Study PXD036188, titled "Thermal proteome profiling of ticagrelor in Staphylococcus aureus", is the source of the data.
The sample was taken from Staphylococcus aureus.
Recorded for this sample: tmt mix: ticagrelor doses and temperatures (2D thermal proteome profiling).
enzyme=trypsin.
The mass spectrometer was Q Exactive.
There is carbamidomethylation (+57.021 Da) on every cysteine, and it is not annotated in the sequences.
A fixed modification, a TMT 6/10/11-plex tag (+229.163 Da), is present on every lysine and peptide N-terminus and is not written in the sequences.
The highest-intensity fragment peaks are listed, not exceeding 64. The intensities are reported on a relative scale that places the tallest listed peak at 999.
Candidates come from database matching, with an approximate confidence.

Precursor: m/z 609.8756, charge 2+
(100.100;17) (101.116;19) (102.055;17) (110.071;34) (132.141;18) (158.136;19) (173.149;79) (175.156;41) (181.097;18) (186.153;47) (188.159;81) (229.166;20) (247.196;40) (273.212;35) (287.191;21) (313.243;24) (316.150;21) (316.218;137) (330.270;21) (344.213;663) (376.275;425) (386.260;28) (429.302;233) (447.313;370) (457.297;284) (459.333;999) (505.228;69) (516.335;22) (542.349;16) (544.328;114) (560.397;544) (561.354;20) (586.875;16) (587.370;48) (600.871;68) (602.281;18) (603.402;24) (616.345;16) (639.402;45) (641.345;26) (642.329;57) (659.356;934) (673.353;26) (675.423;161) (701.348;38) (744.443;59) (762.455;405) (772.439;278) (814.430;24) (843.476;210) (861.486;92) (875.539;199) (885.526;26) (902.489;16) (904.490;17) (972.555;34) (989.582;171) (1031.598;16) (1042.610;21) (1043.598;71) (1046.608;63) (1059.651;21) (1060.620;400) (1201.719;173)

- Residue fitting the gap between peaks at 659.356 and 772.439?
  A gap of 113.083 fits leucine or isoleucine (L/I), residue mass 113.084.

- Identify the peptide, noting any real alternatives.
  NISDIAK
Match probability: 0.99

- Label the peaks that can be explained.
  316.150 is int(ISD), 316.218 is a1, 344.213 is b1, 376.275 is y1, 429.302 is a2, 447.313 is y2, 457.297 is b2, 516.335 is a3, 544.328 is b3, 560.397 is y3, 600.871 is precursor-H2O++, 641.345 is b4-H2O, 642.329 is b4-NH3, 659.356 is b4, 675.423 is y4, 744.443 is y5-H2O, 762.455 is y5, 772.439 is b5, 843.476 is b6, 875.539 is y6